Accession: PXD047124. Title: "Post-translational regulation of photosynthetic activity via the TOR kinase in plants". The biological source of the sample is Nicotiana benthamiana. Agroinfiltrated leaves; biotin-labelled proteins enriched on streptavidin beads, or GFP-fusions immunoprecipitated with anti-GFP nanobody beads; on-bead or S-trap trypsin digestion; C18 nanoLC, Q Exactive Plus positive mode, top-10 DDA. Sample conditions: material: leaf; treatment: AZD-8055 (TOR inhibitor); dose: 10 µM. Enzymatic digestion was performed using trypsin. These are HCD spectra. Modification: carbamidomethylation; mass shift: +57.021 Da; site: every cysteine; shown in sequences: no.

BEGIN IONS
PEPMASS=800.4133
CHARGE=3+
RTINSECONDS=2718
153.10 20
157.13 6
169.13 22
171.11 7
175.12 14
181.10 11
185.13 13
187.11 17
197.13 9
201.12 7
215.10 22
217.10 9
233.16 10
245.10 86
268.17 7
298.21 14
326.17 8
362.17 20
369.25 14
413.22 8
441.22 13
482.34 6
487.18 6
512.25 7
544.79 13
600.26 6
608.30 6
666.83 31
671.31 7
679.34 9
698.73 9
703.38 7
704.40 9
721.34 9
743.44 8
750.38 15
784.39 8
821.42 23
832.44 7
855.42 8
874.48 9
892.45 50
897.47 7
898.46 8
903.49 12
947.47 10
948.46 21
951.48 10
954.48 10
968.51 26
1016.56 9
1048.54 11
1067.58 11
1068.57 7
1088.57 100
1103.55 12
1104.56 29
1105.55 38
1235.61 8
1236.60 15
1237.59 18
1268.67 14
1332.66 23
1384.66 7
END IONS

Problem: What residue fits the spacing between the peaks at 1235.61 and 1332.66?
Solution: The gap amounts to 97.05; the matching residue is proline (P) at residue mass 97.05.

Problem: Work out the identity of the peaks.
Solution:
608.30,y5
679.34,y6
750.38,y7
821.42,y8
892.45,y9
1088.57,y11
544.79,y11^2+
1235.61,y12
1332.66,y13
666.83,y13^2+
185.13,b2
298.21,b3
369.25,b4
482.34,b5
897.47,b9
968.51,b10
1067.58,b11
951.48,b10-NH3
157.13,a2
268.17,AVP internal
441.22,VPM[Oxidation]P internal
512.25,PM[Oxidation]PVA internal
898.46,b9 isotope

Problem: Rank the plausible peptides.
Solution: LALALGDENAVPM[Oxidation]PVAAAANEAFK (99%)